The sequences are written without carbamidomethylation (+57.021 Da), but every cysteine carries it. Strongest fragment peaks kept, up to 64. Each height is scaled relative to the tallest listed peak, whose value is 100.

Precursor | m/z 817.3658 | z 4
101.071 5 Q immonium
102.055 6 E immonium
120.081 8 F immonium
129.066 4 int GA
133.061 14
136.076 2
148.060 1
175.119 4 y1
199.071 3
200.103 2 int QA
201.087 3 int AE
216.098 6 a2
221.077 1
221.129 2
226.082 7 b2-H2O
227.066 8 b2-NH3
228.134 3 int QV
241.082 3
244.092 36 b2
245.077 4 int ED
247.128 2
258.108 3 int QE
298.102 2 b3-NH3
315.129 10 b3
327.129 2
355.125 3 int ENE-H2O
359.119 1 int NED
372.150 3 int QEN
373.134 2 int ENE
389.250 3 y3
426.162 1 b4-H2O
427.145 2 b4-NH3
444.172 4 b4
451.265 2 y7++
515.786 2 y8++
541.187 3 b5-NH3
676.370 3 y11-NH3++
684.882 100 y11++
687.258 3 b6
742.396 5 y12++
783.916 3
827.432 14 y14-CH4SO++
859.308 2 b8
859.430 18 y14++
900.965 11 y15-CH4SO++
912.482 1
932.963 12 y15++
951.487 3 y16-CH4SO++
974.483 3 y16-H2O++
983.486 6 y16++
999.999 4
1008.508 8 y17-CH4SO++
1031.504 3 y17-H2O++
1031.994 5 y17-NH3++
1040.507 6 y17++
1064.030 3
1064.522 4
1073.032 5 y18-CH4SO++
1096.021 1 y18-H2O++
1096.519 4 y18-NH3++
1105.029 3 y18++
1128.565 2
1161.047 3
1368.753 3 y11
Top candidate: DQAENEDGAQENTFSM(ox)DPQLERQVETIR, probability 0.99
Modified residues: oxidation on M16; Formula: C132H208N40O55S; Calculated monoisotopic mass: 3265.4429 Da; Precursor error: -2.7 ppm; Share of listed intensity explained: 88%; Precursor neutral mass: 3265.434 Da; Order taken from the database: D1-Q2, N5-E6, D7-G8, A9-Q10, S15-M16, P18-L20, R22-E25, T26-I27

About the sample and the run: This one is from Homo sapiens. Proteolysis: trypsin. Peptide fragmentation: HCD.